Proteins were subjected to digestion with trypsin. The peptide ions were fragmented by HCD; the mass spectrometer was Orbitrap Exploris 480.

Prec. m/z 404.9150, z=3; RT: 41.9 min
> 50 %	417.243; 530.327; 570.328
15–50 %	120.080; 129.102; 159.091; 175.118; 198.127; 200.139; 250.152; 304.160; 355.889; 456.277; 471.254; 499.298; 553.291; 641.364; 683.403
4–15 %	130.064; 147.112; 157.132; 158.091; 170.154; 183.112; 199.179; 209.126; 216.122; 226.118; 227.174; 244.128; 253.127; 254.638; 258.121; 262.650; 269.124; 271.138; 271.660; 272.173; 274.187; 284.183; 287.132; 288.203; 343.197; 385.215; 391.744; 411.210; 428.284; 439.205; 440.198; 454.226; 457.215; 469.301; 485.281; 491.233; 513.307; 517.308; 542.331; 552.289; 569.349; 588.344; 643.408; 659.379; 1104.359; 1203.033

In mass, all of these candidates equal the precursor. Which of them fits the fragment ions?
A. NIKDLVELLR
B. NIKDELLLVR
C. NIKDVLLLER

NIKDVLLLER, listed as C. Per candidate, the matched b and y ions number 5 for A, 3 for B and 9 for C.

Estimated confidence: firm
Peak assignments:
570.33 b5+
417.24 y3+
530.33 y4+
175.12 y1+
304.16 y2+
683.40 b6+
471.25 b4+
456.28 IKDV internal
200.14 a2+
553.29 b5-NH3+
209.13 y3++
158.09 y1-NH3+
199.18 LL-CO internal
643.41 y5+
343.20 KDV internal
287.13 y2-NH3+
454.23 b4-NH3+
227.17 LL internal
469.30 LLLE internal
244.13 KD internal
513.31 y4-NH3+